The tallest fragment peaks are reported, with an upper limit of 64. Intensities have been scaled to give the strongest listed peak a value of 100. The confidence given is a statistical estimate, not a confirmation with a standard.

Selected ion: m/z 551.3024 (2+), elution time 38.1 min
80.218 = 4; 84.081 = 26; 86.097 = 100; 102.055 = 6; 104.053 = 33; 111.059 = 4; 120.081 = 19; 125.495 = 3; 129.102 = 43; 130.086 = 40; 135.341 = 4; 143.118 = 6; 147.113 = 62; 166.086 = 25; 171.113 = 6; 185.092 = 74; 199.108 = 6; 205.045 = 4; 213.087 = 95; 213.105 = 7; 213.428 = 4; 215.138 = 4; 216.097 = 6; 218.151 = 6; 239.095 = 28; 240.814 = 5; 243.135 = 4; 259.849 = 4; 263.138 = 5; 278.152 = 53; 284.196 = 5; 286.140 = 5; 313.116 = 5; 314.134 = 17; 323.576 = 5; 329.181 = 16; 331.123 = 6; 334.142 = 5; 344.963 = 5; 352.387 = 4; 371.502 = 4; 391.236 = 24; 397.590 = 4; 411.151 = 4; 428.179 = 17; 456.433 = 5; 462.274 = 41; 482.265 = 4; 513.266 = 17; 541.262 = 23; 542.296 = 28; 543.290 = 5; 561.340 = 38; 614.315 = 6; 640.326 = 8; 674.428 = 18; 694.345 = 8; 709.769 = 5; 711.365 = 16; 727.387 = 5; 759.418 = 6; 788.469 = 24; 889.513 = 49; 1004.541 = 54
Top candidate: PDTNLVALMK
Confidence: confident
Formula: C48H84N12O15S; Mass error: +0.2 ppm; Bonds covered: 9 of 9; Observed mass: 1100.590 Da; Stretches of unproven order: none
Peak annotations:
| m/z | ion |
|---|---|
| 86.097 | Imm-L/I |
| 213.087 | b2 |
| 185.092 | a2 |
| 147.113 | y1 |
| 1004.541 | y9 |
| 278.152 | y2 |
| 889.513 | y8 |
| 129.102 | y1-H2O |
| 462.274 | y4 |
| 130.086 | y1-NH3 |
| 561.340 | y5 |
| 104.053 | Imm-M |
| 542.296 | precursor-H2O^2 |
| 84.081 | Imm-K-NH3 |
| 788.469 | y7 |
| 391.236 | y3 |
| 541.262 | b5 |
| 674.428 | y6 |
| 428.179 | b4 |
| 314.134 | b3 |
| 513.266 | a5 |
| 711.365 | b7 |
| 329.181 | internal TNL |
| 694.345 | b7-NH3 |
| 640.326 | b6 |
| 143.118 | internal VA-CO |
| 216.097 | internal TN |
| 171.113 | internal VA |
| 331.123 | internal DTN |
| 313.116 | internal DTN-H2O |
| 284.196 | internal LVA |
| 286.140 | a3 |
| 411.151 | b4-NH3 |

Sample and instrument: Sampled organism(s): Homo sapiens. Sample details: run type: fraction series; strain: Hep3B; material: cells; health: hepatocellular carcinoma; method: Q Exactive, data-dependent LC-MS/MS; fraction: fraction 1. Tandem mass spectra were obtained by HCD.